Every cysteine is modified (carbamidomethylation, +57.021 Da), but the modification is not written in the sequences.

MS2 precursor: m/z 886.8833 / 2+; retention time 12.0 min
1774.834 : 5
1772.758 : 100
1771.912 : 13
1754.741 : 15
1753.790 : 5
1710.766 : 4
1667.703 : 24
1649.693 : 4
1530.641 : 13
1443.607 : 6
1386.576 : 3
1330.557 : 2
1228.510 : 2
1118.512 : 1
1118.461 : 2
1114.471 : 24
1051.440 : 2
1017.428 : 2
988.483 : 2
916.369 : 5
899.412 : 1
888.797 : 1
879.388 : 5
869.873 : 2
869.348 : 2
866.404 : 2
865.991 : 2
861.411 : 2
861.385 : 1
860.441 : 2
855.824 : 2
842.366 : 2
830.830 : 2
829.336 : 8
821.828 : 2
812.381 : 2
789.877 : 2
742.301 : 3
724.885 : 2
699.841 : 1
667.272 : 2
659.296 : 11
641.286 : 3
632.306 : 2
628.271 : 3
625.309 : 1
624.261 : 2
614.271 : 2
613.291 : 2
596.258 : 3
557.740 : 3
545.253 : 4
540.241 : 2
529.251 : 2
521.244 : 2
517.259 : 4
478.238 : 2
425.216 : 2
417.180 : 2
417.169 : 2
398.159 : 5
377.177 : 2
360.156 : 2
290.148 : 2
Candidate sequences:
1. LESGGTNPTSSDSYSDR, 99%
Mods: none; Chemical formula: C70H109N21O33; Theoretical neutral mass: 1771.7497 Da; Mass error: +1.3 ppm; Taxon: Mus musculus
Ions assigned:
  290.148 y2
  377.177 y3
  540.241 y4
  742.301 y6
  829.336 y7
  916.369 y8
  1017.428 y9
  1114.471 y10
  557.740 y10++
  1228.510 y11
  1386.576 y13
  1443.607 y14
  1530.641 y15
  545.253 b6
  659.296 b7
  360.156 y3-NH3
  821.828 y16-NH3++
  641.286 b7-H2O
  1772.758 prec

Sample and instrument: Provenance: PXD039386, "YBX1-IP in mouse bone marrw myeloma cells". Taxon: Mus musculus. Cleavage enzyme: trypsin. Mass spectrometer: Q Exactive HF. Fragmentation method: CID.